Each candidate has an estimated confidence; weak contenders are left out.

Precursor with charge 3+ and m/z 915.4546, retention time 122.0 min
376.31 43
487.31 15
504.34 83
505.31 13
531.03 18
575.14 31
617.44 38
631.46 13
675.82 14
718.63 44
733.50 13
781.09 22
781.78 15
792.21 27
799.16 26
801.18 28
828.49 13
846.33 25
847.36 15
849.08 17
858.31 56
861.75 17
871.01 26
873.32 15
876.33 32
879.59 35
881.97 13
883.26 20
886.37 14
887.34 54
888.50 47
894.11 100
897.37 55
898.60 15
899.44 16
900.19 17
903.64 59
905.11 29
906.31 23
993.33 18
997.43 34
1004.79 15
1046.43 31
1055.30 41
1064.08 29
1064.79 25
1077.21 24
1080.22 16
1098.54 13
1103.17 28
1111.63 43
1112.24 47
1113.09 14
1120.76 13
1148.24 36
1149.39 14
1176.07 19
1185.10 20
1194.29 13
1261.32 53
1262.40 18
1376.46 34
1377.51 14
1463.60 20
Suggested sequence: [TMT6plex]-GEDFNLGDALDSSNSM[Oxidation]QTIQK[TMT6plex], very strong, 99%
Calculated mass: 2743.3376 Da; Matched intensity: 42%; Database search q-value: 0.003; From protein: Keratin, type I cytoskeletal 18 (KRT18, P05783); Measured neutral mass: 2743.342 Da; Cleavage: one end was not made by the enzyme; Order taken from the database: G1-D3, F4-N5, L6-A9, S13-S15
Peak annotations: 376.31 -> y1; 504.34 -> y2; 617.44 -> y3; 718.63 -> y4; 846.33 -> y5; 993.33 -> y6; 799.16 -> y12 2+; 531.03 -> b3; 792.21 -> b5; 1148.24 -> b9; 631.46 -> b10 2+; 1376.46 -> b11; 1463.60 -> b12; 876.33 -> b15 2+; 1064.79 -> b18 2+; 1185.10 -> b20 2+; 487.31 -> y2-NH3; 828.49 -> y5-H2O; 733.50 -> y11-H2O 2+; 887.34 -> b6-H2O; 1055.30 -> b18-H2O 2+; 1112.24 -> b19-H2O 2+; 1176.07 -> b20-H2O 2+; 505.31 -> y2 13C; 847.36 -> y5 13C; 1149.39 -> b9 13C; 1377.51 -> b11 13C

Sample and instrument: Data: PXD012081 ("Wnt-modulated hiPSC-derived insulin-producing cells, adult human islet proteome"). The origin of the sample is Homo sapiens. Sample details: run type: fraction series; material: hiPSC-derived pancreatic endocrine cells and adult pancreatic islets (mixed in TMT pool); extract: basic pH reversed-phase peptide fraction. The protease used was trypsin. MS2 spectra: CID, acquired on Orbitrap Fusion. Fragment tolerance: 0.5 m/z.